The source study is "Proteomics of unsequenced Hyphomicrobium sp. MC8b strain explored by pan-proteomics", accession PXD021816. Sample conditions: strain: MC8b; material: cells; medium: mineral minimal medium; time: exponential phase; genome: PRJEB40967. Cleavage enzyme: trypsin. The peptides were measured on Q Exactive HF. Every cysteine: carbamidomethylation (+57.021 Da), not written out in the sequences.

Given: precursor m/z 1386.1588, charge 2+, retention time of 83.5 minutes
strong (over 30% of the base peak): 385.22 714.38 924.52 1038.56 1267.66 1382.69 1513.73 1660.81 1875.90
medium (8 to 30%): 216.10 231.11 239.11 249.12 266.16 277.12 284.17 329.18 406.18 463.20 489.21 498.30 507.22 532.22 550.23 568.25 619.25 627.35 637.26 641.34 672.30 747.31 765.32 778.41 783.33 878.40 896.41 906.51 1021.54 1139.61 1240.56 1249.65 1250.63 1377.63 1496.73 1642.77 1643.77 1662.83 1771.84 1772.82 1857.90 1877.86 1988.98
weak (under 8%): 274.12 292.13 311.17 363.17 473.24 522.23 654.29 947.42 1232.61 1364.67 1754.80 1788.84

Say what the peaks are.
y(2) (284.17), y(3) (385.22), y(4) (498.30), y(5) (627.35), y(6) (714.38), y(8) (924.52), y(9) (1038.56), y(10) (1139.61), y(11) (1267.66), y(12) (1382.69), y(13) (1513.73), y(14) (1660.81), y(15) (1788.84), y(16) (1875.90), y(17) (1988.98), b(2) (277.12), b(5) (568.25), b(7) (783.33), b(8) (896.41), y(2)-H2O (266.16), y(8)-H2O (906.51), y(9)-NH3 (1021.54), y(11)-H2O (1249.65), y(11)-NH3 (1250.63), y(12)-H2O (1364.67), y(13)-NH3 (1496.73), y(14)-H2O (1642.77), y(14)-NH3 (1643.77), y(15)-NH3 (1771.84), y(16)-H2O (1857.90), b(3)-H2O (406.18), b(4)-H2O (463.20), b(5)-H2O (550.23), b(6)-H2O (637.26), b(7)-H2O (765.32), b(8)-H2O (878.40), b(11)-H2O (1240.56), a(2) (249.12), parent-NH3++ (1377.63), internal-SQ (216.10), internal-TH (239.11), internal-FGS-H2O (274.12), internal-FGS (292.13), internal-SQL-H2O (311.17), internal-SQL (329.18), internal-SQF (363.17)

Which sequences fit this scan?
EFFGSSQLSQFMDQTNPLSEITHK
Estimated probability: 0.99
Also possible: n/a

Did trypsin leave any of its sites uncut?
Missed cleavages: none.

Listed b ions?
b2, b5, b7 and b8.

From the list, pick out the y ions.
y2, y3, y4, y5, y6, y8, y9, y10, y11, y12, y13, y14, y15, y16 and y17.

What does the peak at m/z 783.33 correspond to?
m/z 783.33 corresponds to b(7), i.e. the first 7 residues (EFFGSSQ), charge 1+.